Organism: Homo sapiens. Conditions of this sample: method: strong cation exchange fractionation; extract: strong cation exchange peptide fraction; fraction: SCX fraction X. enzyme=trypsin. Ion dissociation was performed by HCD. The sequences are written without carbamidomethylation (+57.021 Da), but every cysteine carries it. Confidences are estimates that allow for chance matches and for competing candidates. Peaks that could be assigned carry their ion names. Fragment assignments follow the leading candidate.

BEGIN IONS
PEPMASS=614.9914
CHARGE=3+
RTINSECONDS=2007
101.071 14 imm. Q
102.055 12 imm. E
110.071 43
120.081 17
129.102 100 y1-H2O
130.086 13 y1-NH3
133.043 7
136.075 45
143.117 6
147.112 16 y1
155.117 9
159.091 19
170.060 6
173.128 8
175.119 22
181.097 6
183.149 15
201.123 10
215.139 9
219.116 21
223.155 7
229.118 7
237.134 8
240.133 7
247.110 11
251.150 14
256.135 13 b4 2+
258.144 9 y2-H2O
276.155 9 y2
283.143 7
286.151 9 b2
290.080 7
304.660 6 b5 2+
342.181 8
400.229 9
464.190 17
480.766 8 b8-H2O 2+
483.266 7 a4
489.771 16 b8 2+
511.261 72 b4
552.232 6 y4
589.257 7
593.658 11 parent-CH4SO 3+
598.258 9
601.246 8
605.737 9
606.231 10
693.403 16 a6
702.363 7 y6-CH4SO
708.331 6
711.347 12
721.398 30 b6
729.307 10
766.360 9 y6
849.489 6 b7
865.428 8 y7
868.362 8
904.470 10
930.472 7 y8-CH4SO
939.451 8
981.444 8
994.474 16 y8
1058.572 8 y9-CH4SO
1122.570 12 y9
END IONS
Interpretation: REPQPIKEVTIM(+15.99)EEK (near certain)
Modified residues: oxidation on M12; Molecular formula: C79H135N21O27S; Monoisotopic mass: 1841.9557 Da; Error: -1.8 ppm; Bond coverage: 10 of 14; Source protein: Titin (TTN, Q8WZ42); Residues: 10639-10653; Species: Homo sapiens; Stretches of unproven order: R1-E2, P3-Q4, T10-I11, M12-E13